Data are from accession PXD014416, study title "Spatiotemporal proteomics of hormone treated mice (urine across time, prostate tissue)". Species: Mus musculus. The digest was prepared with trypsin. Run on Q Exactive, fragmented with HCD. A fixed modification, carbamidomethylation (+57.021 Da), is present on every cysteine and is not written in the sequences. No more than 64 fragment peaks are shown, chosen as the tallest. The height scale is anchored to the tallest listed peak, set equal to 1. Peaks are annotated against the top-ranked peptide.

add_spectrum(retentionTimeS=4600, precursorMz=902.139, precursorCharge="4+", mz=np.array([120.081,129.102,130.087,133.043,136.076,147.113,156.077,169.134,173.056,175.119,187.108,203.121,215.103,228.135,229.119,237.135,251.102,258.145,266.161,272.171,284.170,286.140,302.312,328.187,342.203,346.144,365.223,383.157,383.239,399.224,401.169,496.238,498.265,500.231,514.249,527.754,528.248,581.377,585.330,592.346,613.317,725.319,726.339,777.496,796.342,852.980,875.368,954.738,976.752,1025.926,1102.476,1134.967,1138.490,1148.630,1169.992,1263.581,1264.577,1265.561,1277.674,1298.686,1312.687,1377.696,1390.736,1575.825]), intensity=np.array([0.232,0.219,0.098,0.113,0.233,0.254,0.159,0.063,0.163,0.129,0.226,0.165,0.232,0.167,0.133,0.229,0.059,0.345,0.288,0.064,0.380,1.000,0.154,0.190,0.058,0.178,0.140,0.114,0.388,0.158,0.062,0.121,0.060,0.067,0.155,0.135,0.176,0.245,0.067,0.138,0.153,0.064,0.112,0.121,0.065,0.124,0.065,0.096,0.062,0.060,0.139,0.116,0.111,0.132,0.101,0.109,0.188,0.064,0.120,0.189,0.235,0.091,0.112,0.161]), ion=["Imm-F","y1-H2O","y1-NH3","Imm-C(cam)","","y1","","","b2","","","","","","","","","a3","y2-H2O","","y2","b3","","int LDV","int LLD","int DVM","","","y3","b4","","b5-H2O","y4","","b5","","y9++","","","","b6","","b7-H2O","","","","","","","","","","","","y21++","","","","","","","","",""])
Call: DGLLDVMVGDNHAAM[Oxidation]LCGACGNFDGDRNN[Deamidated]DVHK selected as M+1
Match probability: 0.35
Competing matches: DGLLDVMVGDNHAAM[Oxidation]LCGACGNFDGDRN[Deamidated]NDVHK selected as M+1 - 0.20; DGLLDVMVGDNHAAM[Oxidation]LCGACGN[Deamidated]FDGDRNNDVHK selected as M+1 - 0.20; DGLLDVMVGDN[Deamidated]HAAM[Oxidation]LCGACGNFDGDRNNDVHK selected as M+1 - 0.05
Protein's organism: Mus musculus
Neutral mass: 3604.527 Da (M+1 peak)